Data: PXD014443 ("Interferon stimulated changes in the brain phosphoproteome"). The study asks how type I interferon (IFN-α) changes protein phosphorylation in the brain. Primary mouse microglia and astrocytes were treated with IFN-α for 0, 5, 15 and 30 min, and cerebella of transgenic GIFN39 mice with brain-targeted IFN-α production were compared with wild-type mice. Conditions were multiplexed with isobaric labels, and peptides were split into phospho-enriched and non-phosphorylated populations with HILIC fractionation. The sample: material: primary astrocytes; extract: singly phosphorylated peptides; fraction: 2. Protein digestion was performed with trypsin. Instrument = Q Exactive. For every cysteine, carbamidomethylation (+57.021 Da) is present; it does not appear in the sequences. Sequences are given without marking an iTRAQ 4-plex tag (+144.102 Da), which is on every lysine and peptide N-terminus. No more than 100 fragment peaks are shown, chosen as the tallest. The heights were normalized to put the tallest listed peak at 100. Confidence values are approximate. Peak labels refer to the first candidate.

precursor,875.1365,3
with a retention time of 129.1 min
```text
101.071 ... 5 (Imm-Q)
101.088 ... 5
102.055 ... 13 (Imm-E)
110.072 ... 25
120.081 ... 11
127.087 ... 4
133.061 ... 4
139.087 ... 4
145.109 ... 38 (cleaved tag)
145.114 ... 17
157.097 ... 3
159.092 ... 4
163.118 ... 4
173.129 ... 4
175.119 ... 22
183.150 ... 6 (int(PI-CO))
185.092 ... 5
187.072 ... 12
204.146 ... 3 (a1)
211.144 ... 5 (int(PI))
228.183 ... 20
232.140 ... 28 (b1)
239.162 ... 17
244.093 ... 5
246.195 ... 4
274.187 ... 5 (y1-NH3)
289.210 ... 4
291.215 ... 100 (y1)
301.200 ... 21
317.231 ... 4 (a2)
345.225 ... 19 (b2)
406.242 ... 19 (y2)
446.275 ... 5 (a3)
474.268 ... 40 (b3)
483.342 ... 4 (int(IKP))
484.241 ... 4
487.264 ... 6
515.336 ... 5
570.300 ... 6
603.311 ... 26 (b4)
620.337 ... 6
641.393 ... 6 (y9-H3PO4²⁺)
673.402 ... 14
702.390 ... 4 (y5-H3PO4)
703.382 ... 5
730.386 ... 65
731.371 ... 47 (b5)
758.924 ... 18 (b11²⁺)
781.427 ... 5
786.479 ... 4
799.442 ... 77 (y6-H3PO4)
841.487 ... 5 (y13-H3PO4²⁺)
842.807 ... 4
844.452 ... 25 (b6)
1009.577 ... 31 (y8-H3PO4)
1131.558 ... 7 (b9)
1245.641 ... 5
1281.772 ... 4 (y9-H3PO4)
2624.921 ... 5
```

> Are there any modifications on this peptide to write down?
Yes; phosphorylation on S15.

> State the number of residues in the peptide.
19 residues long.

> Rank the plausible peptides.
SIEEQLGTEIKPIPS(ph)NIDK, confident, 99%

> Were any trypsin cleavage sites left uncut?
There are none.

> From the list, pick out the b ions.
b1, b2, b3, b4, b5, b6, b9 and b11.

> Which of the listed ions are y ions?
y1 and y2.